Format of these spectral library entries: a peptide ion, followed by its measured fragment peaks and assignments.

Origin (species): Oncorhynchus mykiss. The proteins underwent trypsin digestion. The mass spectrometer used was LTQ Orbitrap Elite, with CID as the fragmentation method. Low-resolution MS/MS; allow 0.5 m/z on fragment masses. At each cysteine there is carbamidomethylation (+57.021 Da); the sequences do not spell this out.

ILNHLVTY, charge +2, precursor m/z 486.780
<peaks>
> 165.05 = 560
> 182.04 = 2195 [y1]
> 199.28 = 105 [a2]
> 237.20 = 264
> 265.21 = 447 [y2-H2O]
> 283.16 = 5454 [y2]
> 284.25 = 119
> 382.36 = 477 [y3]
> 387.53 = 405
> 396.34 = 514 [b7++]
> 463.74 = 652
> 468.66 = 195
> 472.59 = 155
> 477.76 = 2505 [precursor-H2O++]
> 478.54 = 244
> 480.10 = 104
> 591.37 = 543 [b5]
> 672.75 = 154
> 673.65 = 202 [b6-NH3]
> 678.06 = 127
> 690.46 = 10000 [b6]
> 691.45 = 594 [b6 isotope]
> 746.53 = 742 [y6]
> 773.46 = 1398 [b7-H2O]
> 774.64 = 225
> 791.56 = 5835 [b7]
> 792.57 = 281 [b7 isotope]
> 841.31 = 211
</peaks>
Estimated confidence: confident

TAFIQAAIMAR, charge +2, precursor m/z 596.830
<peaks>
> 246.30 = 1847 [y2]
> 275.23 = 1364
> 314.28 = 502
> 320.15 = 2859 [b3]
> 371.81 = 719
> 377.31 = 5552 [y3]
> 389.37 = 528
> 405.34 = 947 [a4]
> 433.28 = 2781 [b4]
> 454.65 = 507
> 490.37 = 6450 [y4]
> 491.19 = 519 [y4 isotope]
> 499.05 = 543
> 502.41 = 684
> 510.81 = 5449 [y9++]
> 513.79 = 590
> 525.26 = 867
> 531.32 = 598
> 539.97 = 739
> 543.36 = 629
> 546.52 = 1931 [y10++]
> 553.23 = 749
> 561.30 = 8462 [y5]
> 564.69 = 618
> 567.86 = 554
> 571.92 = 548
> 575.57 = 661
> 576.54 = 898
> 578.49 = 1195
> 579.89 = 590
> 586.80 = 818
> 587.77 = 3804 [precursor-H2O++]
> 589.50 = 703
> 608.62 = 663
> 614.37 = 1735 [b6-H2O]
> 619.66 = 1061
> 632.53 = 6694 [y6]
> 644.44 = 928
> 669.49 = 707
> 685.41 = 1682 [b7-H2O]
> 688.68 = 500
> 703.38 = 2236 [b7]
> 706.04 = 578
> 708.10 = 612
> 743.09 = 693
> 750.49 = 622
> 760.40 = 10000 [y7]
> 761.55 = 789 [y7 isotope]
> 764.06 = 538
> 792.93 = 555
> 798.53 = 1624 [b8-H2O]
> 804.92 = 804
> 816.34 = 3611 [b8]
> 817.37 = 620 [b8 isotope]
> 873.51 = 4121 [y8]
> 881.50 = 571
> 905.29 = 526
> 929.49 = 1111 [b9-H2O]
> 941.08 = 577
> 947.42 = 1580 [b9]
> 1000.89 = 879
> 1006.53 = 608
> 1018.58 = 2515 [b10]
> 1020.76 = 4780 [y9]
</peaks>
Estimated confidence: confident

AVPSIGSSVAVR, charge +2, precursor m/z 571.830
<peaks>
> 274.19 = 155
> 450.43 = 346 [b5-H2O]
> 456.12 = 155
> 465.07 = 254
> 468.34 = 356 [b5]
> 477.77 = 153
> 486.83 = 10000 [y10++]
> 493.36 = 111
> 523.74 = 103
> 525.42 = 109
> 560.01 = 102
> 561.05 = 139
> 562.01 = 166
> 562.89 = 258 [precursor-H2O++]
> 618.14 = 132
> 675.48 = 1371 [y7]
> 699.40 = 137 [b8]
> 718.78 = 262
> 788.45 = 115
> 798.49 = 215 [b9]
> 869.57 = 200 [b10]
> 929.47 = 152
> 968.61 = 299 [b11]
> 972.70 = 490 [y10]
</peaks>
Estimated confidence: confident

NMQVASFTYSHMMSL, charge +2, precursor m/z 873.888
<peaks>
> 373.95 = 1140
> 473.37 = 752 [b4]
> 527.16 = 414 [b5-NH3]
> 536.30 = 406
> 544.38 = 799 [b5]
> 618.35 = 739 [y5]
> 624.88 = 1037 [b11-H2O++]
> 633.82 = 5693 [b11++]
> 643.96 = 453
> 650.42 = 375
> 652.74 = 385
> 661.46 = 525
> 689.10 = 489
> 699.29 = 2375 [b12++]
> 705.39 = 1888 [y6]
> 706.22 = 510 [y6 isotope]
> 707.04 = 906
> 712.29 = 559
> 715.18 = 563
> 717.90 = 574
> 726.83 = 2524
> 733.32 = 407
> 734.03 = 467
> 735.33 = 397
> 736.87 = 476
> 742.22 = 804
> 747.23 = 1103
> 751.16 = 1610
> 756.13 = 4683
> 760.22 = 580
> 761.43 = 533
> 764.92 = 6714 [b13++]
> 777.02 = 362
> 785.66 = 486
> 790.35 = 628
> 790.99 = 869
> 794.44 = 364
> 799.61 = 6230 [b14-H2O++]
> 808.36 = 10000 [b14++]
> 847.39 = 677
> 850.40 = 413 [y7-H2O]
> 855.98 = 2554
> 856.63 = 872
> 864.96 = 2834 [precursor-H2O++]
> 951.43 = 427 [y8-H2O]
> 969.42 = 1906 [y8]
> 1006.36 = 379
> 1007.52 = 390
> 1031.53 = 438
> 1042.76 = 451
> 1056.56 = 492
> 1111.48 = 349 [b10-H2O]
> 1116.42 = 1137 [y9]
> 1129.39 = 564 [b10]
> 1185.59 = 532 [y10-H2O]
> 1203.61 = 2166 [y10]
> 1204.28 = 419
> 1256.65 = 488 [y11-H2O]
> 1266.63 = 1368 [b11]
> 1274.60 = 3101 [y11]
> 1373.55 = 1249 [y12]
> 1397.64 = 2496 [b12]
> 1501.73 = 440 [y13]
> 1528.68 = 6064 [b13]
</peaks>
Estimated confidence: confident

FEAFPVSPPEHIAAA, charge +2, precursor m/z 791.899
<peaks>
> 249.02 = 347
> 267.26 = 165
> 277.24 = 1049 [b2]
> 348.15 = 1284 [b3]
> 450.16 = 310
> 467.28 = 858 [a4]
> 477.26 = 178 [b4-H2O]
> 495.30 = 631 [b4]
> 544.17 = 157
> 544.94 = 1154 [y11++]
> 564.17 = 200
> 602.59 = 228
> 613.36 = 353
> 618.48 = 639 [y12++]
> 631.35 = 168
> 638.42 = 555
> 654.05 = 254 [y13++]
> 661.45 = 154
> 662.70 = 288
> 664.81 = 180
> 673.70 = 724
> 676.70 = 405
> 689.52 = 316
> 691.33 = 977 [b6]
> 692.39 = 387 [b6 isotope]
> 698.10 = 277
> 705.14 = 711
> 708.43 = 259 [y7]
> 711.94 = 1526 [b13++]
> 724.87 = 200
> 728.53 = 478
> 732.33 = 167
> 733.63 = 441
> 738.69 = 1158
> 744.33 = 184
> 747.49 = 2605 [b14++]
> 756.41 = 153
> 760.44 = 223 [b7-H2O]
> 761.37 = 284 [b7-NH3]
> 773.83 = 613
> 775.97 = 315
> 778.45 = 1473 [b7]
> 779.36 = 572 [b7 isotope]
> 782.33 = 618
> 783.32 = 526
> 805.53 = 4062 [y8]
> 857.56 = 169
> 892.39 = 2407 [y9]
> 904.42 = 203
> 928.80 = 232
> 959.51 = 179
> 999.72 = 233
> 1056.15 = 900
> 1057.23 = 674
> 1058.20 = 156
> 1070.78 = 303
> 1088.61 = 10000 [y11]
> 1089.63 = 1062 [y11 isotope]
> 1092.26 = 190
> 1210.78 = 163
> 1235.52 = 484
> 1238.68 = 177 [b11]
> 1275.75 = 205
> 1351.79 = 353 [b12]
</peaks>
Estimated confidence: confident